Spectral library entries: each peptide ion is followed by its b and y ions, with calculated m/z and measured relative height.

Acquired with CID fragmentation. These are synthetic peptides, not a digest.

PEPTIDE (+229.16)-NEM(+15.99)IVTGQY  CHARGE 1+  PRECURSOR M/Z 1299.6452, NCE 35
473.26; 25% (b(2))
620.29; 21% (b(3))
733.38; 38% (b(4))
832.44; 72% (b(5))
933.49; 48% (b(6))
990.51; 23% (b(7))
1118.57; 100% (b(8))

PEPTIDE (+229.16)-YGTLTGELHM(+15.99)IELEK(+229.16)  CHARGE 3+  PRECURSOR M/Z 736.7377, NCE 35
376.28; 44% (y(1))
393.23; 3% (b(1))
430.77; 2% (y(5)^2)
450.26; 2% (b(2))
504.29; 8% (y(6)^2)
505.32; 44% (y(2))
551.30; 4% (b(3))
572.82; 27% (y(7)^2)
601.32; 67% (b(9)^2)
618.40; 51% (y(3))
629.36; 29% (y(8)^2)
664.39; 8% (b(4))
674.84; 100% (b(10)^2)
693.88; 11% (y(9)^2)
722.39; 24% (y(10)^2)
747.45; 51% (y(4))
765.43; 10% (b(5))
772.91; 5% (y(11)^2)
795.91; 35% (b(12)^2)
822.46; 7% (b(6))
829.46; 4% (y(12)^2)
852.45; 13% (b(13)^2)
860.53; 63% (y(5))
908.49; 7% (y(14)^2)
916.97; 23% (b(14)^2)
951.50; 50% (b(7))
1007.56; 26% (y(6))
1064.58; 50% (b(8))
1144.62; 5% (y(7))
1201.64; 6% (b(9))
1257.71; 1% (y(8))

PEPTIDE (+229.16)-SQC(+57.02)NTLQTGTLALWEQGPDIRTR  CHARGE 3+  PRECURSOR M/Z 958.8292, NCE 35
273.18; 6% (y(4)^2)
276.17; 4% (y(2))
317.20; 4% (b(1))
407.73; 9% (y(7)^2)
432.27; 4% (y(3))
445.26; 4% (b(2))
471.76; 13% (y(8)^2)
536.28; 4% (y(9)^2)
545.35; 100% (y(4))
605.29; 11% (b(3))
629.32; 13% (y(10)^2)
660.38; 13% (y(5))
685.86; 15% (y(11)^2)
719.33; 11% (b(4))
721.38; 9% (y(12)^2)
757.43; 4% (y(6))
777.92; 2% (y(13)^2)
814.45; 17% (y(7))
820.38; 21% (b(5))
828.45; 4% (y(14)^2)
856.96; 15% (y(15)^2)
907.48; 15% (y(16)^2)
933.47; 45% (b(6))
942.51; 23% (y(8))
1028.05; 4% (y(18)^2)
1061.52; 51% (b(7))
1071.55; 11% (y(9))
1078.58; 6% (y(19)^2)
1135.60; 17% (y(20)^2)
1162.57; 17% (b(8))
1215.61; 23% (y(21)^2)
1219.59; 6% (b(9))
1257.63; 13% (y(10))
1279.64; 13% (y(22)^2)
1300.16; 15% (b(21)^2)
1320.64; 13% (b(10))
1350.68; 34% (b(22)^2)
1370.72; 6% (y(11))
1433.73; 19% (b(11))
1441.75; 6% (y(12))
1504.76; 26% (b(12))
1617.85; 34% (b(13))
1803.93; 13% (b(14))
1932.97; 19% (b(15))

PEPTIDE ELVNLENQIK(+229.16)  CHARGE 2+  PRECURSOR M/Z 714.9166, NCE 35
243.13; 4% (b(2))
342.20; 3% (b(3))
376.28; 100% (y(1))
456.25; 3% (b(4))
487.30; 4% (y(6)^2)
489.36; 50% (y(2))
544.32; 16% (y(7)^2)
569.33; 10% (b(5))
593.85; 24% (y(8)^2)
617.42; 18% (y(3))
650.40; 8% (y(9)^2)
698.37; 26% (b(6))
731.46; 35% (y(4))
812.41; 5% (b(7))
860.50; 43% (y(5))
940.47; 16% (b(8))
973.59; 11% (y(6))
1053.56; 26% (b(9))
1087.63; 18% (y(7))
1186.70; 1% (y(8))

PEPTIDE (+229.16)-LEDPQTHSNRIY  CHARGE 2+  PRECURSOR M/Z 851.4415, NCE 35
343.25; 3% (b(1))
472.30; 8% (b(2))
565.31; 1% (y(4))
569.29; 1% (b(8)^2)
587.32; 89% (b(3))
626.31; 1% (b(9)^2)
652.34; 3% (y(5))
704.36; 13% (b(10)^2)
760.90; 18% (b(11)^2)
789.40; 4% (y(6))
812.44; 3% (b(5))
890.45; 2% (y(7))
913.48; 5% (b(6))
1050.54; 2% (b(7))
1115.56; 100% (y(9))
1230.59; 4% (y(10))
1359.63; 2% (y(11))

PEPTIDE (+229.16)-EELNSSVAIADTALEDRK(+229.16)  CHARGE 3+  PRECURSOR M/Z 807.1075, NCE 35
266.69; 29% (y(2)^2)
324.21; 6% (y(3)^2)
359.21; 16% (b(1))
376.28; 35% (y(1))
480.79; 3% (y(6)^2)
488.26; 22% (b(2))
531.31; 100% (y(7)^2)
532.38; 9% (y(2))
588.82; 7% (y(8)^2)
601.34; 15% (b(3))
624.34; 7% (y(9)^2)
647.40; 11% (y(3))
680.89; 8% (y(10)^2)
715.38; 17% (b(4))
716.40; 26% (y(11)^2)
776.45; 29% (y(4))
852.97; 13% (y(14)^2)
889.45; 23% (b(6))
909.99; 31% (y(15)^2)
960.57; 9% (y(6))
966.53; 30% (y(16)^2)
988.51; 18% (b(7))
1022.52; 26% (b(17)^2)
1031.05; 17% (y(17)^2)
1059.55; 26% (b(8))
1061.62; 17% (y(7))
1172.64; 10% (b(9))
1176.64; 10% (y(8))
1243.67; 6% (b(10))
1247.68; 16% (y(9))
1358.70; 22% (b(11))
1360.76; 7% (y(10))
1431.80; 4% (y(11))
1459.75; 4% (b(12))
1530.78; 3% (b(13))
1772.91; 2% (b(15))
1887.94; 8% (b(16))

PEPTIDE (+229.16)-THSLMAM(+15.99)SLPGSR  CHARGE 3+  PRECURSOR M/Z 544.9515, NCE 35
175.12; 6% (y(1))
234.64; 2% (b(2)^2)
262.15; 2% (y(2))
278.16; 6% (b(3)^2)
319.17; 5% (y(3))
331.22; 2% (b(1))
334.70; 34% (b(4)^2)
382.19; 9% (y(7)^2)
400.22; 39% (b(5)^2)
416.23; 100% (y(4))
417.71; 23% (y(8)^2)
435.74; 59% (b(6)^2)
468.28; 11% (b(2))
483.23; 17% (y(9)^2)
509.26; 78% (b(7)^2)
529.31; 64% (y(5))
552.77; 20% (b(8)^2)
555.31; 8% (b(3))
583.29; 5% (y(11)^2)
609.31; 19% (b(9)^2)
616.34; 36% (y(6))
657.84; 3% (b(10)^2)
668.39; 20% (b(4))
686.35; 3% (b(11)^2)
729.87; 12% (b(12)^2)
763.38; 20% (y(7))
799.43; 14% (b(5))
834.41; 19% (y(8))
870.47; 8% (b(6))
965.45; 6% (y(9))

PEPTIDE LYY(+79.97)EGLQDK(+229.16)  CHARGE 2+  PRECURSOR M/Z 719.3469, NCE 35
277.15; 7% (b(2))
366.73; 1% (y(4)^2)
376.28; 59% (y(1))
395.24; 3% (y(5)^2)
459.76; 3% (y(6)^2)
491.30; 83% (y(2))
520.18; 68% (b(3))
581.27; 31% (y(7)^2)
619.36; 99% (y(3))
649.23; 56% (b(4))
662.80; 13% (y(8)^2)
706.25; 18% (b(5))
732.45; 23% (y(4))
789.47; 100% (y(5))
819.33; 32% (b(6))
918.51; 74% (y(6))
947.39; 35% (b(7))
1062.42; 30% (b(8))
1161.54; 31% (y(7))

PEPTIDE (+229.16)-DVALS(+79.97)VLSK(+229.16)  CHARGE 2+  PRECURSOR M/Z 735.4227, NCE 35
345.20; 55% (b(1))
376.28; 100% (y(1))
444.27; 42% (b(2))
463.31; 55% (y(2))
478.27; 10% (y(6)^2)
513.79; 39% (y(7)^2)
515.30; 48% (b(3))
563.33; 42% (y(8)^2)
576.39; 68% (y(3))
628.39; 64% (b(4))
675.46; 81% (y(4))
795.39; 3% (b(5))
842.46; 29% (y(5))
894.45; 6% (b(6))
955.54; 10% (y(6))
1007.54; 26% (b(7))
1026.58; 19% (y(7))
1094.57; 19% (b(8))
1125.65; 32% (y(8))

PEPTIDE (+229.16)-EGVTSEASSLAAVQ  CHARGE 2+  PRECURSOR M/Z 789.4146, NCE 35
246.14; 14% (y(2))
388.22; 14% (y(4))
501.30; 14% (y(5))
515.30; 14% (b(3))
588.34; 29% (y(6))
703.38; 14% (b(5))
746.40; 29% (y(8))
832.42; 29% (b(6))
903.46; 57% (b(7))
990.49; 29% (b(8))
1077.53; 14% (b(9))
1190.61; 43% (b(10))
1261.65; 57% (b(11))
1332.68; 100% (b(12))
1431.75; 71% (b(13))

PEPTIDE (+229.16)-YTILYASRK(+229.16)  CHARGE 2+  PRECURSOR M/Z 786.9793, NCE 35
376.28; 94% (y(1))
393.23; 59% (b(1))
427.26; 4% (y(5)^2)
483.80; 1% (y(6)^2)
494.28; 73% (b(2))
532.38; 6% (y(2))
540.34; 1% (y(7)^2)
590.87; 18% (y(8)^2)
599.35; 45% (b(8)^2)
607.37; 85% (b(3))
619.41; 39% (y(3))
690.45; 46% (y(4))
720.45; 68% (b(4))
853.51; 96% (y(5))
883.51; 48% (b(5))
954.55; 43% (b(6))
966.59; 96% (y(6))
1041.58; 20% (b(7))
1079.68; 52% (y(7))
1180.73; 100% (y(8))
1197.68; 85% (b(8))

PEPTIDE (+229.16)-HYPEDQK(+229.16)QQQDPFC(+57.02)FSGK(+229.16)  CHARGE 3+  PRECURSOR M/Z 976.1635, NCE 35
367.23; 6% (b(1))
376.28; 2% (y(1))
433.30; 2% (y(2))
520.33; 3% (y(3))
530.29; 11% (b(2))
667.40; 4% (y(4))
678.87; 2% (b(7)^2)
742.90; 3% (b(8)^2)
756.39; 3% (b(4))
806.93; 3% (b(9)^2)
827.43; 6% (y(5))
871.41; 30% (b(5))
928.47; 100% (b(11)^2)
1028.54; 21% (y(13)^2)
1050.53; 2% (b(13)^2)
1071.55; 73% (y(7))
1086.05; 4% (y(14)^2)
1150.57; 1% (y(15)^2)
1186.58; 5% (y(8))
1199.10; 27% (y(16)^2)
1204.08; 2% (b(15)^2)
1280.63; 13% (y(17)^2)
1314.64; 2% (y(9))
1442.69; 1% (y(10))
1570.75; 1% (y(11))
1855.93; 1% (b(11))

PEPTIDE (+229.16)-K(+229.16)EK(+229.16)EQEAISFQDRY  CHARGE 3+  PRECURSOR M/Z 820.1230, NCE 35
338.18; 13% (y(2))
537.37; 4% (b(3)^2)
564.77; 1% (y(9)^2)
581.27; 2% (y(4))
587.43; 7% (b(1))
601.89; 15% (b(4)^2)
665.92; 8% (b(5)^2)
693.32; 3% (y(11)^2)
716.47; 15% (b(2))
728.34; 4% (y(5))
730.44; 33% (b(6)^2)
765.96; 100% (b(7)^2)
822.50; 8% (b(8)^2)
866.02; 7% (b(9)^2)
871.95; 5% (y(12)^2)
928.45; 6% (y(7))
936.47; 4% (y(13)^2)
939.55; 2% (b(10)^2)
999.49; 10% (y(8))
1003.58; 8% (b(11)^2)
1061.09; 57% (b(12)^2)
1073.73; 3% (b(3))
1128.53; 4% (y(9))
1256.59; 4% (y(10))
1385.63; 1% (y(11))

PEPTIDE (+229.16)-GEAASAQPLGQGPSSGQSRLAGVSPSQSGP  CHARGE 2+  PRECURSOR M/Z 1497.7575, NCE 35
416.23; 3% (b(2))
487.27; 9% (b(3))
558.31; 12% (b(4))
572.27; 3% (y(6))
645.34; 17% (b(5))
659.30; 11% (y(7))
714.37; 1% (y(15)^2)
716.38; 22% (b(6))
758.37; 2% (y(8))
815.39; 6% (y(9))
844.44; 100% (b(7))
886.43; 3% (y(10))
941.49; 4% (b(8))
942.46; 3% (y(20)^2)
998.51; 5% (b(19)^2)
999.51; 3% (y(11))
1054.57; 19% (b(9))
1076.04; 5% (y(23)^2)
1090.57; 6% (b(21)^2)
1111.59; 10% (b(10))
1119.08; 15% (b(22)^2)
1140.07; 1% (y(24)^2)
1155.61; 8% (y(12))
1168.61; 13% (b(23)^2)
1212.13; 15% (b(24)^2)
1239.65; 41% (b(11))
1242.64; 12% (y(13))
1260.65; 2% (b(25)^2)
1296.67; 13% (b(12))
1304.17; 14% (b(26)^2)
1354.67; 6% (y(29)^2)
1368.20; 26% (b(27)^2)
1370.70; 5% (y(14))
1393.73; 2% (b(13))
1411.72; 18% (b(28)^2)
1427.72; 8% (y(15))
1440.23; 21% (b(29)^2)
1480.76; 7% (b(14))
1514.76; 10% (y(16))
1567.79; 3% (b(15))
1601.79; 1% (y(17))
1624.81; 2% (b(16))
1698.84; 19% (y(18))
1752.87; 5% (b(17))
1755.86; 43% (y(19))
1839.90; 1% (b(18))
1883.92; 7% (y(20))
1940.94; 37% (y(21))
1996.00; 5% (b(19))